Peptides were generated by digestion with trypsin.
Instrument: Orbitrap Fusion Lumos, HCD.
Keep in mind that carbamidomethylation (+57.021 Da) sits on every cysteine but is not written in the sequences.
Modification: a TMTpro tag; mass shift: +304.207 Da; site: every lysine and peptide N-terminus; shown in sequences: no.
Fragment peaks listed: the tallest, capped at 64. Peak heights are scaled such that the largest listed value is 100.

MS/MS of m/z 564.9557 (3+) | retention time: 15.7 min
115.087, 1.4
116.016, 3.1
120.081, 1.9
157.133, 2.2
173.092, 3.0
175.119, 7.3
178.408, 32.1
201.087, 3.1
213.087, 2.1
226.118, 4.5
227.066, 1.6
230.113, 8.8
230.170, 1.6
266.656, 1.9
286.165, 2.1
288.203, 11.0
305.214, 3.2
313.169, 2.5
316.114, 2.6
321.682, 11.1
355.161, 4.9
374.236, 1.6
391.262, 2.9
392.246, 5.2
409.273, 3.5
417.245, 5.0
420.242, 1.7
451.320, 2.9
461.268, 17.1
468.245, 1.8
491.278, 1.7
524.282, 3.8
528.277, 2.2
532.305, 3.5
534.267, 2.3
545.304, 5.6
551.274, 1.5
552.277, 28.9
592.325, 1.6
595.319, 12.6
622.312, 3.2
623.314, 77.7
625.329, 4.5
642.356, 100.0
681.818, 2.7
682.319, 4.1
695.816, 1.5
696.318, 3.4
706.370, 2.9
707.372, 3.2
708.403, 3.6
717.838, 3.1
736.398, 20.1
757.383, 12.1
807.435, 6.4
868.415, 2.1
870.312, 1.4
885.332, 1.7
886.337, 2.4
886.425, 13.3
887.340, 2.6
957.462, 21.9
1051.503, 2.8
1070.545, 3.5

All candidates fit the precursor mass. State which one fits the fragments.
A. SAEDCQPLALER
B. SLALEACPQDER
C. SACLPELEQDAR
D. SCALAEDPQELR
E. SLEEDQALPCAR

D fits best. b and y ions matched to peaks: 5 for A, 2 for B, 6 for C, 16 for D and 2 for E.

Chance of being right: 99%
Explained peaks:
int(AE-CO): 173.092
y1: 175.119
int(AE): 201.087
int(DP): 213.087
int(PQ): 226.118
y2: 288.203
tag ion: 305.214
y5-NH3²⁺: 313.169
int(AED): 316.114
y5²⁺: 321.682
int(PQE): 355.161
b1: 392.246
y3: 417.245
int(PQEL): 468.245
a2: 524.282
y4-NH3: 528.277
b2-H2O: 534.267
y4: 545.304
b2: 552.277
a3: 595.319
b3: 623.314
y5-NH3: 625.329
y5: 642.356
a4: 708.403
b4: 736.398
y6: 757.383
b5: 807.435
y7-H2O: 868.415
y7: 886.425
y8: 957.462
b7: 1051.503
y9: 1070.545